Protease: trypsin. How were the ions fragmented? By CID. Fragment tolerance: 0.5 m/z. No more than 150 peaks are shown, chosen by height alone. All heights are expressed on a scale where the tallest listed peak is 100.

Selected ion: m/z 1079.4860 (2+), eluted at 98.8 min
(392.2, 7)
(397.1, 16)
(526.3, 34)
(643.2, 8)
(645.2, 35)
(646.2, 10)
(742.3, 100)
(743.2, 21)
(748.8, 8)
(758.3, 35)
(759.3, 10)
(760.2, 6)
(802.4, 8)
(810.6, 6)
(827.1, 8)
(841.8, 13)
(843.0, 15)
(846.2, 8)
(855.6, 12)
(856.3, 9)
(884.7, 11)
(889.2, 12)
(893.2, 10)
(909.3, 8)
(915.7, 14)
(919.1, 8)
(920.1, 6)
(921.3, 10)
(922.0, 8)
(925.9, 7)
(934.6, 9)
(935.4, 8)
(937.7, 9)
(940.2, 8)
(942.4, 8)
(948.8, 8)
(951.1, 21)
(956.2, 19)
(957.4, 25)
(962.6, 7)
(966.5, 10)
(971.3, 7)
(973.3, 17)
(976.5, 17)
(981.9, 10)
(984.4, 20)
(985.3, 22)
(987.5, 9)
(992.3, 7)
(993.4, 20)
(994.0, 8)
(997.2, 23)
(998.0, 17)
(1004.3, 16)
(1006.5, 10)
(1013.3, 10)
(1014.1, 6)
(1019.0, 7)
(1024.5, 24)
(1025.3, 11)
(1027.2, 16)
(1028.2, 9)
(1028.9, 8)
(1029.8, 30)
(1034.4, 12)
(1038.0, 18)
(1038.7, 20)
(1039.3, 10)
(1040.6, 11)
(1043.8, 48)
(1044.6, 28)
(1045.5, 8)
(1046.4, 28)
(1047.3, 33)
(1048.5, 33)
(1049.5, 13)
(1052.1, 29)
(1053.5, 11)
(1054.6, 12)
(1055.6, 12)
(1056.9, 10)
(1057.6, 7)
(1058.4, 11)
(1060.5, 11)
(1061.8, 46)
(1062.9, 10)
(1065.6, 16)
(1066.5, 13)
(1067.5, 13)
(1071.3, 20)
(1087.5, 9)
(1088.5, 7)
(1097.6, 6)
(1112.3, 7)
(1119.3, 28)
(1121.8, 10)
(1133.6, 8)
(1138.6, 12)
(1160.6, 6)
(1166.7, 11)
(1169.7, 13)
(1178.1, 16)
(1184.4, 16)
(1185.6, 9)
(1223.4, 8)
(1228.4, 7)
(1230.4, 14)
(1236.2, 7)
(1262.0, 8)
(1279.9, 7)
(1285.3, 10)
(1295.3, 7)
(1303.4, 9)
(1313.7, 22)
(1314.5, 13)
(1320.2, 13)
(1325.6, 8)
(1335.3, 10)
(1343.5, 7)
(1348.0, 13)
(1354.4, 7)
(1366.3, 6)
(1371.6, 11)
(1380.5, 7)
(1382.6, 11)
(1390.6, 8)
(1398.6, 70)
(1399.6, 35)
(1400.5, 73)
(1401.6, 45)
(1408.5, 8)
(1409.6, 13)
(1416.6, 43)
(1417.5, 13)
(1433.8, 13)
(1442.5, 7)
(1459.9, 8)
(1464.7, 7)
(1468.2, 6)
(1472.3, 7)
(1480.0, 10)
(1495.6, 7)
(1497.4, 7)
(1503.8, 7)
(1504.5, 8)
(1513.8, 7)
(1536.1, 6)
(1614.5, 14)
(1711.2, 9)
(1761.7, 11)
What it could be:
1) (-17.03)-QAFDEAISELDTLSEESYK (confident, 99%)
Molecular formula: C94H140N20O38; Precursor error: -2.9 ppm; Backbone bonds with an ion: 9 of 18; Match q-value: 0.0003; Stretches of unproven order: Q1-A6, E9-L10, D11-T12, S17-K19
Interpreted peaks:
y3+	397.1
y4+	526.3
b6+	645.2
b6+ 13C	646.2
y6+	742.3
y6+ 13C	743.2
b7+	758.3
b7+ 13C	759.3
y7+	855.6
b9-NH3+	957.4
b10+	1087.5
b10+ 13C	1088.5
b11-H2O+ or y10+	1184.4
b12+	1303.4
y11+	1313.7
b13-H2O+	1398.6
b13-H2O+ 13C	1399.6
y12+	1400.5
y12+ 13C	1401.6
b13+	1416.6
b13+ 13C	1417.5
y13-H2O+	1495.6
b14+	1503.8
y13+	1513.8
b16+	1761.7